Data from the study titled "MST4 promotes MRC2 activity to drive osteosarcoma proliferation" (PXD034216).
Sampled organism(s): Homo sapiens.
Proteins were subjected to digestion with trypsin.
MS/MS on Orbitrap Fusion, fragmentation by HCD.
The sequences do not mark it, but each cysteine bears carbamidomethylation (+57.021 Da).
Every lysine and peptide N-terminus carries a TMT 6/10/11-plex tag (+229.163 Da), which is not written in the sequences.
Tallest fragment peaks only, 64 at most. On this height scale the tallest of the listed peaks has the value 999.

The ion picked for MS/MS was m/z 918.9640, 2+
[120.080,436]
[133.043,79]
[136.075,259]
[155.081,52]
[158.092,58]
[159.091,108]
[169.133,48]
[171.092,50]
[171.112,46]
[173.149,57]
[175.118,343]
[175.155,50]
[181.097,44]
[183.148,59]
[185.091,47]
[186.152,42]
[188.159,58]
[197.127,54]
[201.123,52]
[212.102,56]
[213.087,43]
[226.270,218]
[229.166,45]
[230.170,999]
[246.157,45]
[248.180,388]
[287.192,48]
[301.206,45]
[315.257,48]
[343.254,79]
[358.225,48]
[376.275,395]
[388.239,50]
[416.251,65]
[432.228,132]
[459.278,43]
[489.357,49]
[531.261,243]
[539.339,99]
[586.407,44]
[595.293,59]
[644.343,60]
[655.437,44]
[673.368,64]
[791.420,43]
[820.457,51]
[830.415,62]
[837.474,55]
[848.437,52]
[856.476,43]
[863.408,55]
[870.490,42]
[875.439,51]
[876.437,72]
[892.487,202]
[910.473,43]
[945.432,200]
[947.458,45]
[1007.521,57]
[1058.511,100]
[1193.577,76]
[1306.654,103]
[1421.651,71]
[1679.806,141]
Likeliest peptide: GEDIGEDLFSEALGR
P(correct): 99%
Mods: only the fixed ones
Bonds covered: 8 of 14
Organism: Homo sapiens
Precursor neutral mass: 1835.913 Da
Order taken from the database: E2-D3, G5-E6, F9-E11, A12-G14
Identified fragments: imm. F (120.080) | y1-17 (158.092) | y1 (175.118) | cleaved tag (230.170) | b1 (287.192) | a2 (388.239) | b3 (531.261) | b4 (644.343) | b6 (830.415) | y8 (892.487) | b7 (945.432) | y9 (1007.521) | b8 (1058.511) | y11 (1193.577) | y12 (1306.654) | b11 (1421.651)